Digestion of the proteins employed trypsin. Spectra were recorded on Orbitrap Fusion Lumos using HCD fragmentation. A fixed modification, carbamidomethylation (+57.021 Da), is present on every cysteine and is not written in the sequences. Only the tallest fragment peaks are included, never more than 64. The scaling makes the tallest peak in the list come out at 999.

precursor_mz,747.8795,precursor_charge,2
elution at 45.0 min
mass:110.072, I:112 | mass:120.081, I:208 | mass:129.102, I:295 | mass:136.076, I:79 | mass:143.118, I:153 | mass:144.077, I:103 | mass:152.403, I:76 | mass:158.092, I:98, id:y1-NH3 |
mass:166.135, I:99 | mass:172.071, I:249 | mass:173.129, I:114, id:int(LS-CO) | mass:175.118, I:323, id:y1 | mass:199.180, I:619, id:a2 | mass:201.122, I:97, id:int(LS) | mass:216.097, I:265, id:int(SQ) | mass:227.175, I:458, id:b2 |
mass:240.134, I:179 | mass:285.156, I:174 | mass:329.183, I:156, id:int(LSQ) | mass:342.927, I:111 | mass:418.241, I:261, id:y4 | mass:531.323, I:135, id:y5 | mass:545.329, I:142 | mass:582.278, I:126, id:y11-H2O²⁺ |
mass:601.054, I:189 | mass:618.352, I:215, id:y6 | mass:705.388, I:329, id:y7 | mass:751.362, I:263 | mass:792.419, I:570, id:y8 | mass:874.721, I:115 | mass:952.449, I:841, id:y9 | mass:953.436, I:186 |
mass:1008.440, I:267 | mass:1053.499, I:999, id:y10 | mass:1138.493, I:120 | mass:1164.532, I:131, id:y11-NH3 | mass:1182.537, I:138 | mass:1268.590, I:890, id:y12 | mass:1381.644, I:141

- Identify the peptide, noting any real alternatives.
  1. ILSQTCSSSIGSVR, almost certain

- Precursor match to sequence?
  m/z (calc) = 747.8827; error = -4.2 ppm.